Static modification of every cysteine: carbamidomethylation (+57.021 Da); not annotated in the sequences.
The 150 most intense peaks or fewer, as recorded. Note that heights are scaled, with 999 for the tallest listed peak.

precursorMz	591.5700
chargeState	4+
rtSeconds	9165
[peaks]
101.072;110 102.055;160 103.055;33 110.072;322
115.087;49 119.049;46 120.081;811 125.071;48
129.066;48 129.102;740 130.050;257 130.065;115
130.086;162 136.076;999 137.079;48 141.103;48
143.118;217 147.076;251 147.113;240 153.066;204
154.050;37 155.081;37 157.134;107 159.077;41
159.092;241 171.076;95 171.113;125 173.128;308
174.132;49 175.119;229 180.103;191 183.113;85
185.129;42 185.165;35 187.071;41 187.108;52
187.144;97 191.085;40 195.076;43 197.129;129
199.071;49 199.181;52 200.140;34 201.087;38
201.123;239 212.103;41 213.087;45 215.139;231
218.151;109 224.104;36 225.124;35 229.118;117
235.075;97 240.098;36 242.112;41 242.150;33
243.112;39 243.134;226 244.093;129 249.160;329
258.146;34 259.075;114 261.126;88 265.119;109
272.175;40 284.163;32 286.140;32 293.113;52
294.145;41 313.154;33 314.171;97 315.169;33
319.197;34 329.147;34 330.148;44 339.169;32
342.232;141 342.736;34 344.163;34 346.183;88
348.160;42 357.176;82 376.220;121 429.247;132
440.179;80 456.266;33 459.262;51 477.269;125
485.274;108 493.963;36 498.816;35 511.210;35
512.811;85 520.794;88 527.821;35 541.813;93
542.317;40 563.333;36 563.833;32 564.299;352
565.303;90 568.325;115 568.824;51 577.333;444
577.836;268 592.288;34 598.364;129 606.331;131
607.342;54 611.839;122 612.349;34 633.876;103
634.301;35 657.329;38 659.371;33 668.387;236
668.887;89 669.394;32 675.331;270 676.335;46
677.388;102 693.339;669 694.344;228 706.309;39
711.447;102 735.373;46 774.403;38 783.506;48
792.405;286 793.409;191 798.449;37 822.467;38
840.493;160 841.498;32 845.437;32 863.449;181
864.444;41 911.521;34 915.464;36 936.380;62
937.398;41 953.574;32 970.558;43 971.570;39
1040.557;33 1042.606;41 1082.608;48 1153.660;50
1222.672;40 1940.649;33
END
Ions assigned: 147.113: y1; 218.151: y2; 319.197: y3; 376.220: y4; 477.269: y5; 564.299: y6; 693.339: y7; 792.405: y8; 863.449: y9; 485.274: b4; 598.364: b5; 711.447: b6; 840.493: b7; 953.574: b8; 1082.608: b9; 541.813: b9²⁺; 1153.660: b10; 577.333: b10²⁺; 633.876: b11²⁺; 677.388: b12²⁺; 129.102: y1-H2O; 130.086: y1-NH3; 200.140: y2-H2O; 201.123: y2-NH3; 180.103: y4-NH3²⁺; 459.262: y5-H2O; 675.331: y7-H2O; 774.403: y8-H2O; 845.437: y9-H2O; 822.467: b7-H2O; 568.325: b10-H2O²⁺; 668.387: b12-H2O²⁺; 314.171: LEA internal; 330.148: LSM[+15.9949]-H2O internal; 348.160: LSM[+15.9949] internal; 102.055: immonium E; 542.317: b9²⁺+i; 565.303: y6+i; 568.824: b10-H2O²⁺+i; 577.836: b10²⁺+i; 668.887: b12-H2O²⁺+i; 669.394: b12-H2O²⁺+2i; 676.335: y7-H2O+i; 694.344: y7+i; 793.409: y8+i; 841.498: b7+i
Sequence: ARKELLELEALSM[+15.9949]AVESTGTAK
Reliability: almost certain, 99%
Calculated mass: 2362.2414 Da
Precursor error: +4.0 ppm
Bond coverage: 18 of 21
Protein's organism: Homo sapiens
Observed mass: 2362.251 Da
Residues whose order the peaks leave open: A1-E4

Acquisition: The sample material stems from Homo sapiens. Sample conditions: material: primary fibroblasts; treatment: untreated control; extract: cytoplasmic fraction; method: LC-MS/MS data-dependent, Q Exactive, label-free. Protease used: trypsin. Fragmentation technique: HCD.